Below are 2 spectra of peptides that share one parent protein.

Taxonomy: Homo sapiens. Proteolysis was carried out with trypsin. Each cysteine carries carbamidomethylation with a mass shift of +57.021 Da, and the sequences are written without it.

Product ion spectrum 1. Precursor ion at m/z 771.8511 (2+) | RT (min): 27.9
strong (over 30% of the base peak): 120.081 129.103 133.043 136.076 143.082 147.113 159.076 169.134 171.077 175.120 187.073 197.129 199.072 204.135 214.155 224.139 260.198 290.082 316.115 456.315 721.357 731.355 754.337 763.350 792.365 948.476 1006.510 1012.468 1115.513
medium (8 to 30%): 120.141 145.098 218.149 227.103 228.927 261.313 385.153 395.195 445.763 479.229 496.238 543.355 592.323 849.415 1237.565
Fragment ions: y1 +K = 147.11; y2 +A = 218.15; y4 +M(ox)N = 479.23; y6 +EL = 721.36; y7 +Q = 849.42; y1-H2O = 129.10; y8-CH4SO = 948.48; b2-H2O = 224.14; b3-NH3 = 385.15; a2 = 214.16; Imm-C(cam) = 133.04; Imm-Y = 136.08
Likeliest peptide: QLCEYQELM(ox)NAK
Certainty: 99%
Could also be: -

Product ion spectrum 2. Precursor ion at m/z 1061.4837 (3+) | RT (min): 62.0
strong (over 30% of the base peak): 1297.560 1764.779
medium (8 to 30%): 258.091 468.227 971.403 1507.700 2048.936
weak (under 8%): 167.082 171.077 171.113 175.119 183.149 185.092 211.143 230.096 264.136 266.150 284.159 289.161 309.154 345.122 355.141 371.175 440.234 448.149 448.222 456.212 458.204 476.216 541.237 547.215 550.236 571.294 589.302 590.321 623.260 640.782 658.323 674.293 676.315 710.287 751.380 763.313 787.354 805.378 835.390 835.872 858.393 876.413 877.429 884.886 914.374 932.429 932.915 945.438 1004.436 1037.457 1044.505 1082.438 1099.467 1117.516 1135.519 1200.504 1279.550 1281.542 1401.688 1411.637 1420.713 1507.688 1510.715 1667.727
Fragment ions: y1 +R = 175.12; y3 +GG = 289.16; y6 +SCS = 623.26; y7 +S = 710.29; y9 +GF = 914.37; y10 +G = 971.40; y11 +Q = 1099.47; y11 2+ = 550.24; y12 +T = 1200.50; y13 +P = 1297.56; y15 +PL = 1507.70; y16 +C = 1667.73; y17 +P = 1764.78; y18 2+ +V = 932.43; b5 = 476.22; b6 +I = 589.30; b8 +SE = 805.38; b9 +A = 876.41; b11 +CV = 1135.52; y11-NH3 = 1082.44; y13-H2O = 1279.55; b4-H2O = 345.12; b5-H2O = 458.20; b6-H2O = 571.29; b7-H2O = 658.32; b9-H2O = 858.39; b11-H2O = 1117.52; a5 = 448.22; internal PS-H2O = 167.08; internal PL-CO = 183.15; internal PS = 185.09; internal PL = 211.14; internal PC-CO = 230.10; internal PC = 258.09; internal VPS-H2O = 266.15; internal VPS = 284.16; internal CPL = 371.18; internal SEAC = 448.15; internal PCPL = 468.23
Likeliest peptide: SGSMLISEACVPSVPCPLPTQGGFSSCSGGR
Certainty: 99%
Could also be: -

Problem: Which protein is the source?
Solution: Keratin, type II cuticular Hb4 (KRT84, Q9NSB2).

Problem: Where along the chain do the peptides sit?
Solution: QLCEYQELMNAK (444-455), SGSMLISEACVPSVPCPLPTQGGFSSCSGGR (553-583).

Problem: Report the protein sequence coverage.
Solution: 7% coverage, from 43 of 600 residues.